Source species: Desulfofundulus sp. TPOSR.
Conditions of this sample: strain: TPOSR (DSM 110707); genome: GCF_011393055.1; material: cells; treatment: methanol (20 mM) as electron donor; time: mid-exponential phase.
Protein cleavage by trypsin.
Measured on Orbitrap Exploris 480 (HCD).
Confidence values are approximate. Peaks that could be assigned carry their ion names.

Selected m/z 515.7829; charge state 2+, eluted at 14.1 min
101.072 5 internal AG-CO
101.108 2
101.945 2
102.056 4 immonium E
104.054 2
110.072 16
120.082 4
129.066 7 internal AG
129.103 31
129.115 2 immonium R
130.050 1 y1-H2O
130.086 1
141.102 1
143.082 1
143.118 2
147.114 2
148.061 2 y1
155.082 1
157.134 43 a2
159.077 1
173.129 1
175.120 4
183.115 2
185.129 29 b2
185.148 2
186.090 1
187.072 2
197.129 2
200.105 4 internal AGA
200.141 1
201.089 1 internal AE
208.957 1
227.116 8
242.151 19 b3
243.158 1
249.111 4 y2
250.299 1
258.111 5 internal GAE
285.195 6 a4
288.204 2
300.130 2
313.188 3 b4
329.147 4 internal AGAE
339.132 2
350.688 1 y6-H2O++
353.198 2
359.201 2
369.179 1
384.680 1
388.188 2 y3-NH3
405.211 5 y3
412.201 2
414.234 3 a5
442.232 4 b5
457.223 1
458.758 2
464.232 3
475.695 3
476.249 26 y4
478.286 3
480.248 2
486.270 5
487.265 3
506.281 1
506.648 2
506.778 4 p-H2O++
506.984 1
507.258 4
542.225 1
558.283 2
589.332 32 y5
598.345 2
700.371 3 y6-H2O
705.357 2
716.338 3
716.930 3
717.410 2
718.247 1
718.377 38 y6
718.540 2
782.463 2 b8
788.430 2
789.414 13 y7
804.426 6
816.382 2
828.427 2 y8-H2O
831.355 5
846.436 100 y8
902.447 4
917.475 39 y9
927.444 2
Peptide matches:
* LAGAEIARTE | very high
Monoisotopic mass: 1029.5455 Da; Error: +5.6 ppm; Explained intensity: 70%; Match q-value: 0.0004; Neutral mass: 1029.551 Da; Specificity: one end was not made by the enzyme; Order not fixed by the main ion series: none